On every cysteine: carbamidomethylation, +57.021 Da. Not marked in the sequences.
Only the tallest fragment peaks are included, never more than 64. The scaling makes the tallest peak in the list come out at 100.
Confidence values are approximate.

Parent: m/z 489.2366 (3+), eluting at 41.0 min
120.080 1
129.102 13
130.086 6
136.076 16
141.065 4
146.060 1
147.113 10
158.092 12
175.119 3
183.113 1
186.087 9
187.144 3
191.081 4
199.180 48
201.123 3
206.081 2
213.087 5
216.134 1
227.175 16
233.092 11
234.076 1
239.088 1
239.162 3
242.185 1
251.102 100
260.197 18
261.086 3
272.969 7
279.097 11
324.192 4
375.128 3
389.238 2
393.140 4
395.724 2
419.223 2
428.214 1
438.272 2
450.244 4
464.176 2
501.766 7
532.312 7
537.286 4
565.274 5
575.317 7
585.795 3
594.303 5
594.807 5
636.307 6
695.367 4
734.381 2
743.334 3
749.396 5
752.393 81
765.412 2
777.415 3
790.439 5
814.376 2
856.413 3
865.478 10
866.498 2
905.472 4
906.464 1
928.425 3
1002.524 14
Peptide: DYNAPDSKWEIK
Reliability: 0.99
Elemental formula: C66H96N16O22 | Calculated monoisotopic mass: 1464.6885 Da | Share of listed intensity explained: 52% | Cleavages seen: 9 of 11 | Protein match: G2/M phase-specific E3 ubiquitin-protein ligase (G2E3, Q7L622) | Location: 245-256 | Organism: Homo sapiens | Order not fixed by the main ion series: D1-Y2, S7-K8
Annotation: y1-H2O 129.102 | y1-NH3 130.086 | imm. Y 136.076 | y1 147.113 | int. NA-CO 158.092 | int. NA 186.087 | int. PD 213.087 | int. SK 216.134 | y2-H2O 242.185 | a2 251.102 | y2 260.197 | b2-H2O 261.086 | b2 279.097 | b3-H2O 375.128 | y3 389.238 | b3 393.140 | y6 2+ 395.724 | int. PDSK 428.214 | b4 464.176 | y8 2+ 501.766 | y9 2+ 537.286 | y4 575.317 | y10-NH3 2+ 585.795 | y10 2+ 594.303 | y10 2+ 13C 594.807 | int. PDSKWE 743.334 | y6 790.439 | y7 905.472 | y8 1002.524

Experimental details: Source species: Homo sapiens. enzyme=trypsin. Peptide fragmentation: HCD.